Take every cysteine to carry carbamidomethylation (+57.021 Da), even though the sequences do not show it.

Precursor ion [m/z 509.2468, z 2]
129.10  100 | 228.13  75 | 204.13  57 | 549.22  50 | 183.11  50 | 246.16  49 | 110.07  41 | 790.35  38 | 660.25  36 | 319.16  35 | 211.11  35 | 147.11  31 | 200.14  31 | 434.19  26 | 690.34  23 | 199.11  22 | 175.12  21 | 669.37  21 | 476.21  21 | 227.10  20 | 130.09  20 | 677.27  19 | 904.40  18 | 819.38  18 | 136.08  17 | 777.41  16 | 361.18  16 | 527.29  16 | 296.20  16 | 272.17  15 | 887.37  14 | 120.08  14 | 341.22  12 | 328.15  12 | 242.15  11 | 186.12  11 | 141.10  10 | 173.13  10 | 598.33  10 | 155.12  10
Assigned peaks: [(147.11, "y1"), (204.13, "y2"), (319.16, "y3"), (434.19, "y4"), (549.22, "y5"), (677.27, "y6"), (790.35, "y7"), (904.40, "y8"), (228.13, "b2"), (341.22, "b3"), (129.10, "y1-H2O"), (130.09, "y1-NH3"), (186.12, "y2-H2O"), (660.25, "y6-NH3"), (887.37, "y8-NH3"), (211.11, "b2-NH3"), (200.14, "a2"), (242.15, "int LQ")]
Candidates, best first:
* LNLQDDDGK (99%)
Modified residues: none; Monoisotopic mass: 1016.4775 Da; Bond coverage: 8 of 8; Observed mass: 1016.479 Da

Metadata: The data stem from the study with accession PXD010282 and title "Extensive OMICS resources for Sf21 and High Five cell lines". Organisms in this study: Spodoptera frugiperda and Trichoplusia ni. Experimental condition: strain: Sf21; material: cells; extract: tryptic peptides, high pH reversed-phase prefractionated; method: MaxQuant Andromeda peak list, HCD FTMS. Digestion was done with trypsin. Note that fragments of known charge are reported as if singly charged.